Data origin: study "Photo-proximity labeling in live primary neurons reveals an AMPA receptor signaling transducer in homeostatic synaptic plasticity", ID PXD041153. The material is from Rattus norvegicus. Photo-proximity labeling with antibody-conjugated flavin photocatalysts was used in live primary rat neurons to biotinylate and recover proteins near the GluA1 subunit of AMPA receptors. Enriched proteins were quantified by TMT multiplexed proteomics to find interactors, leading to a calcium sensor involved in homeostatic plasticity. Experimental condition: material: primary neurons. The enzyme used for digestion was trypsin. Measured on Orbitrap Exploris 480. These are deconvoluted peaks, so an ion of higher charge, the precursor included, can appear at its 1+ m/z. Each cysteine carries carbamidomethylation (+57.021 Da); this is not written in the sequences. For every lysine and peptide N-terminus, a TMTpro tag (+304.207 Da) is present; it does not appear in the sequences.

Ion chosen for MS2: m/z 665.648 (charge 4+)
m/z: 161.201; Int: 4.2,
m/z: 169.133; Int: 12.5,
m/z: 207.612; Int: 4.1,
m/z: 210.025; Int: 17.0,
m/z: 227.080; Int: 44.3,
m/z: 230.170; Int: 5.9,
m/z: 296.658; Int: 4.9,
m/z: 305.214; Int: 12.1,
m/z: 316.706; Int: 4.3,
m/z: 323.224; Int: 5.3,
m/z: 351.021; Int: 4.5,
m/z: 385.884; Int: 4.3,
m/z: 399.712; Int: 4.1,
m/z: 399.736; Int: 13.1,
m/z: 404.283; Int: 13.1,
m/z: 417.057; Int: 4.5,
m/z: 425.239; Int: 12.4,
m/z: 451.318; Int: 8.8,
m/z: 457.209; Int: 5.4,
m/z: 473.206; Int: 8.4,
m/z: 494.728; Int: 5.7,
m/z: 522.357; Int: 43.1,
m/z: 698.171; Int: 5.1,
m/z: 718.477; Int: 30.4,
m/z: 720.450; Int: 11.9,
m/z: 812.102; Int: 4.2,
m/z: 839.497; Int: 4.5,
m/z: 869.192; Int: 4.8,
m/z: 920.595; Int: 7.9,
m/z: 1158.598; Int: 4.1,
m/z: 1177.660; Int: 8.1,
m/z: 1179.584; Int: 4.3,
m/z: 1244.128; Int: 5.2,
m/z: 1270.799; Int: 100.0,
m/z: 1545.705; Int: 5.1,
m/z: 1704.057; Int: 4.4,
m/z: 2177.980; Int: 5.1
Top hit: VYGTIKPAFNQNPVAK, 90%
PTMs: only the fixed ones; Elemental formula: C105[13C]21H202N24[15N]6O31; Matched intensity: 46%; Cleavages seen: 5 of 15
Assigned peaks:
m/z: 161.201; Int: 4.2 "?",
m/z: 169.133; Int: 12.5 "?",
m/z: 207.612; Int: 4.1 "?",
m/z: 210.025; Int: 17.0 "?",
m/z: 227.080; Int: 44.3 "?",
m/z: 230.170; Int: 5.9 "?",
m/z: 296.658; Int: 4.9 "?",
m/z: 305.214; Int: 12.1 "cleaved tag",
m/z: 316.706; Int: 4.3 "?",
m/z: 323.224; Int: 5.3 "?",
m/z: 351.021; Int: 4.5 "?",
m/z: 385.884; Int: 4.3 "?",
m/z: 399.712; Int: 4.1 "?",
m/z: 399.736; Int: 13.1 "?",
m/z: 404.283; Int: 13.1 "b1",
m/z: 417.057; Int: 4.5 "?",
m/z: 425.239; Int: 12.4 "?",
m/z: 451.318; Int: 8.8 "y1",
m/z: 457.209; Int: 5.4 "?",
m/z: 473.206; Int: 8.4 "?",
m/z: 494.728; Int: 5.7 "?",
m/z: 522.357; Int: 43.1 "y2",
m/z: 698.171; Int: 5.1 "?",
m/z: 718.477; Int: 30.4 "y4",
m/z: 720.450; Int: 11.9 "?",
m/z: 812.102; Int: 4.2 "?",
m/z: 839.497; Int: 4.5 "?",
m/z: 869.192; Int: 4.8 "?",
m/z: 920.595; Int: 7.9 "?",
m/z: 1158.598; Int: 4.1 "?",
m/z: 1177.660; Int: 8.1 "?",
m/z: 1179.584; Int: 4.3 "?",
m/z: 1244.128; Int: 5.2 "?",
m/z: 1270.799; Int: 100.0 "b6",
m/z: 1545.705; Int: 5.1 "?",
m/z: 1704.057; Int: 4.4 "?",
m/z: 2177.980; Int: 5.1 "?"